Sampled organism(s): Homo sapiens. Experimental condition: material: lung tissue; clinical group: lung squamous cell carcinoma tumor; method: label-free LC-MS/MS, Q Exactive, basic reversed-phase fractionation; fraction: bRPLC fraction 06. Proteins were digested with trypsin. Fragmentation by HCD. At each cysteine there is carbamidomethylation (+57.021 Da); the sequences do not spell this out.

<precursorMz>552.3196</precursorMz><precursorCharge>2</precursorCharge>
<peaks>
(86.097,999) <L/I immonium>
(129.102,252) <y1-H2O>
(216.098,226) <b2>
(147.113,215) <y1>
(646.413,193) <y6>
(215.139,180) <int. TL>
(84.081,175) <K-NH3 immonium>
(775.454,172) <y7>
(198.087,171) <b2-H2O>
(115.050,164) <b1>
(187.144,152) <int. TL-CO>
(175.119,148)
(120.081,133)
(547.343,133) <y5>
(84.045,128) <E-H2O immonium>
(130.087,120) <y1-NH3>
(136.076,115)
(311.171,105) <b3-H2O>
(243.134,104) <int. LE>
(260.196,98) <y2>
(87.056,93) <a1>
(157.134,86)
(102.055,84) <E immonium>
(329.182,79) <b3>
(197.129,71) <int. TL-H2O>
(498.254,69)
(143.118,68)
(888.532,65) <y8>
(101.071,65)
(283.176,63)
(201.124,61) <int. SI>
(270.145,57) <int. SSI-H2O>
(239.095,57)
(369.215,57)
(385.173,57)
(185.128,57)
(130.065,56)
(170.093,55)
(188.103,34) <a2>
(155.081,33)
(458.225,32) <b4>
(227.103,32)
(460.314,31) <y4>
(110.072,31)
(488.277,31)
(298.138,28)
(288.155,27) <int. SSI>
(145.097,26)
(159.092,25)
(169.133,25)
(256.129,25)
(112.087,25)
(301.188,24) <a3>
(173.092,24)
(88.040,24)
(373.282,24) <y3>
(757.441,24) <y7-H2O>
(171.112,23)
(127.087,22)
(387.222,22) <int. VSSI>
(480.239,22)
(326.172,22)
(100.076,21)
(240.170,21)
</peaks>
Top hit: (+43.01)-ATLEVSSIIK, almost certain
PTMs: carbamylation on the N-terminus | Monoisotopic mass: 1102.6234 Da | Precursor mass error: +1.1 ppm | Backbone bonds with an ion: 9 of 9 | Protein match: ADP-ribosylation factor GTPase-activating protein 3 (ARFGAP3, Q9NP61) | Residues: 206-215 | Species: Homo sapiens | Observed mass: 1102.625 Da | Stretches of unproven order: none